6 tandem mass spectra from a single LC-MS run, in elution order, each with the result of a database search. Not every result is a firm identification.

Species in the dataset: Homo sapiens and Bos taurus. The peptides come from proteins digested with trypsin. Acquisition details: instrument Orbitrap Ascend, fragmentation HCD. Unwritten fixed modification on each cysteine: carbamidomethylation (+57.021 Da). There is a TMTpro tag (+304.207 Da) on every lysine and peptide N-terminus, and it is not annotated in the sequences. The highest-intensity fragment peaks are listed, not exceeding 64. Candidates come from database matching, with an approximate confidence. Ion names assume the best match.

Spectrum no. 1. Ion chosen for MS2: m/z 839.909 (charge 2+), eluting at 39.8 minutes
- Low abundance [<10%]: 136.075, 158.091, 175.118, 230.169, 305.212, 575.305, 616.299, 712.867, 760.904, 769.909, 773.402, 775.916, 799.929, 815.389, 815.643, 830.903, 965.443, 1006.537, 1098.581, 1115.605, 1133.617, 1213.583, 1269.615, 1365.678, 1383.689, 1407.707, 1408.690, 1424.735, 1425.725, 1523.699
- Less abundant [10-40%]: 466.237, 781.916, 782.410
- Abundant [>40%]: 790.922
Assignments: 175.118 y1 +R, 466.237 y4 +GYA, 1006.537 y9, 1213.583 b8, 158.091 y1-NH3, 575.305 b3-H3PO4, 1115.605 b8-H3PO4, 790.922 parent-H3PO4++, 830.903 parent-H2O++, 136.075 immonium Y, 305.212 tag ion
Sequence: S[+79.9663]NSGVRLDGYAR (low, 50%) or SNS[+79.9663]GVRLDGYAR (low, 40%)
Precursor neutral mass: 1677.803 Da

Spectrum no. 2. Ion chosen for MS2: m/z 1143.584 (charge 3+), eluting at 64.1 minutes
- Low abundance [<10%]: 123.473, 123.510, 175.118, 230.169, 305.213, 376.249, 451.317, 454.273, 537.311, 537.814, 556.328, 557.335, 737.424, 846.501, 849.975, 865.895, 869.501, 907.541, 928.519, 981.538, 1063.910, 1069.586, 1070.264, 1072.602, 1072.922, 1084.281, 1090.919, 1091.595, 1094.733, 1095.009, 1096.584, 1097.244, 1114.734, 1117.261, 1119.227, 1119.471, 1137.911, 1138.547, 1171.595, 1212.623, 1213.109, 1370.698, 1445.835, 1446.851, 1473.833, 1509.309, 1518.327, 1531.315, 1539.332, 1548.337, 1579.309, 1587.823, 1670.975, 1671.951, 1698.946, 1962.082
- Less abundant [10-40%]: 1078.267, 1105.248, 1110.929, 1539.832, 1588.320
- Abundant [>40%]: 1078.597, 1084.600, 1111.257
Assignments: 175.118 y1 +R, 557.335 y5, 907.541 y8 +PPR, 454.273 y8++, 1171.595 y10 +PS[+79.9663], 865.895 y15++, 376.249 b1 +A, 846.501 b6, 556.328 b9++ +PPA, 1473.833 b13, 737.424 b13++, 1698.946 b15 +PQ, 849.975 b15++, 537.311 y10-H3PO4++, 1962.082 b18-H3PO4, 981.538 b18-H3PO4++, 1212.623 b22-H3PO4++, 1445.835 a13, 1110.929 parent-H3PO4+++, 1137.911 parent-NH3+++, 305.213 tag ion, 537.814 y10-H3PO4++ iso1
Sequence: AATAARPPAPPPAPQPPS[+79.9663]PTPS[+79.9663]PPRPTLAR (high, 85%)
Precursor neutral mass: 3427.730 Da

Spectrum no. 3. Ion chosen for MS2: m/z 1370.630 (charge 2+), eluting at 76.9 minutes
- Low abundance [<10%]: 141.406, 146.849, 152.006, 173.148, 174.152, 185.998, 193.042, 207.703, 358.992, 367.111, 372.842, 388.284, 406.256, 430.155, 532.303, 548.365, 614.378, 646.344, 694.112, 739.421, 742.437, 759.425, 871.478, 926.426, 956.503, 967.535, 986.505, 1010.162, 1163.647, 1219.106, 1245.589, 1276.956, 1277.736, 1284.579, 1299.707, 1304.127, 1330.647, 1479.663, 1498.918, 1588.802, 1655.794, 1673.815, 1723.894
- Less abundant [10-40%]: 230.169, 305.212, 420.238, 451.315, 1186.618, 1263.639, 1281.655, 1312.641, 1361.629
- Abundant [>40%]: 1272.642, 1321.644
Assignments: 451.315 y1 +K, 614.378 y2 +Y, 742.437 y3 +Q, 871.478 y4 +E, 986.505 y5 +D, 1186.618 y7 +SL, 1299.707 y8 +I, 1588.802 y11 +SSD, 406.256 b1 +T, 532.303 b3-H3PO4, 646.344 b4-H3PO4, 759.425 b5-H3PO4, 926.426 b6-H3PO4, 1321.644 parent-H3PO4++, 1361.629 parent-H2O++, 305.212 tag ion
Sequence: TGS[+79.9663]NIS[+79.9663]GASSDISLDEQYK (high, 90%)
Precursor neutral mass: 2739.245 Da

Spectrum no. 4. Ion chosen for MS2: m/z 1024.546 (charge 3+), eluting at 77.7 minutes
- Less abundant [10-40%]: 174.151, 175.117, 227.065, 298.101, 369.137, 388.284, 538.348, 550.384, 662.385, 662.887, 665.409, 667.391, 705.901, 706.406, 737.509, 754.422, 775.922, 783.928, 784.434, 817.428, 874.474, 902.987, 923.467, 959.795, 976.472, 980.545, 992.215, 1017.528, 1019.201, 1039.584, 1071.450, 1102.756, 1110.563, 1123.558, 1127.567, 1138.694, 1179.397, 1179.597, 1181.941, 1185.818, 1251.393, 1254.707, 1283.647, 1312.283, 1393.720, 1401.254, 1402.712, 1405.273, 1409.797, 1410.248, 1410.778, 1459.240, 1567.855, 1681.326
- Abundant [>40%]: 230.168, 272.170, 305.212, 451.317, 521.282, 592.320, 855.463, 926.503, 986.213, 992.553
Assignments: 451.317 y1 +K, 538.348 y2 +S, 667.391 y3 +E, 754.422 y4 +S, 855.463 y5 +T, 926.503 y6 +A, 1039.584 y7 +L, 737.509 b1 +K, 662.385 b7++, 705.901 b8++ +S, 783.928 b10-H3PO4++, 305.212 tag ion, 662.887 b7++ iso1, 706.406 b8++ iso1, 784.434 b10-H3PO4++ iso1
Sequence: KVTAEADSSS[+79.9663]PTGILATSESK (high, 85%) or KVTAEADSS[+79.9663]SPTGILATSESK (very low, 10%)
Precursor neutral mass: 3070.616 Da

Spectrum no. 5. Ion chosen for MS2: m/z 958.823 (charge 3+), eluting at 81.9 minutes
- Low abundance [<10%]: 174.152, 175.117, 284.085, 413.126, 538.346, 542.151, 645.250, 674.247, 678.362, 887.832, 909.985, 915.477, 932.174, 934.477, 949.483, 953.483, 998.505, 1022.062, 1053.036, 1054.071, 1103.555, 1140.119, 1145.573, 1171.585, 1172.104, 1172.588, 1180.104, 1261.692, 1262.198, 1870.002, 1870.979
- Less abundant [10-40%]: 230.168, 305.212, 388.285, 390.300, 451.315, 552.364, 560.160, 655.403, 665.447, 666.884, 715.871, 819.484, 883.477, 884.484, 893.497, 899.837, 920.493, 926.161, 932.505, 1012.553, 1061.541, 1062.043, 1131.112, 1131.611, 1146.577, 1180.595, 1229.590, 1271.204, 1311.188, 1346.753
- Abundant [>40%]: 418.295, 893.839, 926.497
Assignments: 451.315 y1 +K, 552.364 y2 +T, 665.447 y3 +L, 1346.753 y9, 920.493 y13++, 1061.541 y17++, 418.295 b1 +I, 1012.553 y17-H3PO4++, 1053.036 y17-NH3++, 1180.104 y20-H3PO4++, 655.403 b4-H3PO4, 715.871 b12-H3PO4++, 390.300 a1, 926.161 parent-H3PO4+++, 305.212 tag ion, 926.497 parent-H3PO4+++ iso1, 1062.043 y17++ iso1, 1180.595 y20-H3PO4++ iso1
Sequence: IPGT[+79.9663]PGAGGRLS[+79.9663]PENNQVLTK (high, 90%)
Precursor neutral mass: 2873.447 Da

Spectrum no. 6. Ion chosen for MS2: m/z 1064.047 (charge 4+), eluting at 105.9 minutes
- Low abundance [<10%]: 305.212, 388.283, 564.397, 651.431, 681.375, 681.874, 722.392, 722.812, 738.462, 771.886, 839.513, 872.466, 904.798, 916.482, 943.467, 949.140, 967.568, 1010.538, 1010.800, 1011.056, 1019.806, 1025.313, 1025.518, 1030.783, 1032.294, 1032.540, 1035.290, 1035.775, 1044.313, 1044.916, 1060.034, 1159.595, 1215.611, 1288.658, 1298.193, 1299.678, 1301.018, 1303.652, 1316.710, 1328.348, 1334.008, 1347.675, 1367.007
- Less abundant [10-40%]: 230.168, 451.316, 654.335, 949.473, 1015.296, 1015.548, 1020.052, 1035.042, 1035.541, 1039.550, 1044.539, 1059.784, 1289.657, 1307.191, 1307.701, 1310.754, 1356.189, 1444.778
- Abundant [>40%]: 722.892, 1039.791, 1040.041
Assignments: 451.316 y1 +K, 564.397 y2 +I, 651.431 y3 +S, 738.462 y4 +S, 839.513 y5 +T, 967.568 y7 +GA, 1310.754 y10 +PVF, 1356.189 y22++, 654.335 b3 +FSD, 681.375 b7++, 771.886 b8++ +T[+79.9663], 1307.191 y22-H3PO4++, 1347.675 y22-NH3++, 1444.778 b8-H3PO4, 722.892 b8-H3PO4++, 1039.550 parent-H3PO4++++, 1059.784 parent-NH3++++, 305.212 tag ion, 681.874 b7++ iso1, 1060.034 parent-NH3++++ iso1, 1307.701 y22-H3PO4++ iso1
Sequence: FSDSTSKT[+79.9663]PPQEELPTRVSS[+79.9663]PVFGATSSIK (low, 60%) or FSDSTSKT[+79.9663]PPQEELPTRVS[+79.9663]SPVFGATSSIK (very low, 15%) or FSDSTSKT[+79.9663]PPQEELPT[+79.9663]RVSSPVFGATSSIK (very low, 5%)
Precursor neutral mass: 4252.159 Da